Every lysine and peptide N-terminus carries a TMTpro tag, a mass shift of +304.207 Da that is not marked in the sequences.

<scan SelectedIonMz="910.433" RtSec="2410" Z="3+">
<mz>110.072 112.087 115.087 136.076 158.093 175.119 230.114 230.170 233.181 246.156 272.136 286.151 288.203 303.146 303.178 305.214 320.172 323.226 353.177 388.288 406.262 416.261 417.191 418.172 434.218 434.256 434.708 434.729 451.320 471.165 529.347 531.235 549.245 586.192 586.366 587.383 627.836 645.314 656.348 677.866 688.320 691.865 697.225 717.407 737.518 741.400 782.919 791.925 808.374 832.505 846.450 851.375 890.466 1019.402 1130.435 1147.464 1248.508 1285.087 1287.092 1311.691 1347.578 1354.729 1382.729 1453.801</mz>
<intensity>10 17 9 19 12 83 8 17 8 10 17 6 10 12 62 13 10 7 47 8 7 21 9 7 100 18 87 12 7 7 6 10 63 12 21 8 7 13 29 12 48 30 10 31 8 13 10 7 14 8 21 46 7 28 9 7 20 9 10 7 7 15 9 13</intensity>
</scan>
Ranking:
#1 EYRDLTTAGAVTQC(+47.98)YRDMGAR (90%)
PTMs: trioxidation on C14
Chemical formula: C106[13C]7H182N32[15N]2O40S2
Theoretical neutral mass: 2728.2870 Da
Share of listed intensity explained: 75%
Bond coverage: 15 of 20
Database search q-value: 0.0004
Protein: Large ribosomal subunit protein eL20 (RPL18A, Q02543)
Residues whose order the peaks leave open: Y2-D4, L5-A8
Explained peaks:
| m/z | ion |
|---|---|
| 434.218 | y4 |
| 434.708 | y7^2 |
| 175.119 | y1 |
| 549.245 | y5 |
| 303.178 | y3 |
| 688.320 | y6-NH3 |
| 353.177 | y6^2 |
| 851.375 | y7-NH3 |
| 691.865 | b10^2 |
| 656.348 | b9^2 |
| 1019.402 | y8 |
| 1248.508 | y10 |
| 136.076 | imm(Y) |
| 434.256 | b1 |
| 112.087 | imm(R-NH3) |
| 272.136 | int RD |
| 1354.729 | a10 |
| 741.400 | b11^2 |
| 305.214 | whole tag |
| 434.729 | b4^2 |
| 158.093 | y1-NH3 |
| 586.192 | int C(+47.98)YRD |
| 246.156 | y2 |
| 782.919 | b12-H2O^2 |
| 320.172 | int YR |
| 531.235 | y5-H2O |
| 1382.729 | b10 |
| 417.191 | y4-NH3 |
| 1130.435 | y9-NH3 |
| 230.114 | int TQ |
| 1311.691 | b9 |
| 627.836 | b8^2 |
| 471.165 | int C(+47.98)YR |
| 1147.464 | y9 |
| 1347.578 | y11 |
| 791.925 | b12^2 |
| 406.262 | a1 |
| 286.151 | y3-NH3 |

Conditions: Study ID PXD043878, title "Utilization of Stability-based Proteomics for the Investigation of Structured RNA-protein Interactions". The sample analysed here came from Homo sapiens. Experimental condition: strain: LNCaP; material: nuclear lysate. Proteins were subjected to digestion with trypsin. How were the spectra acquired? On Orbitrap Exploris 480, using HCD.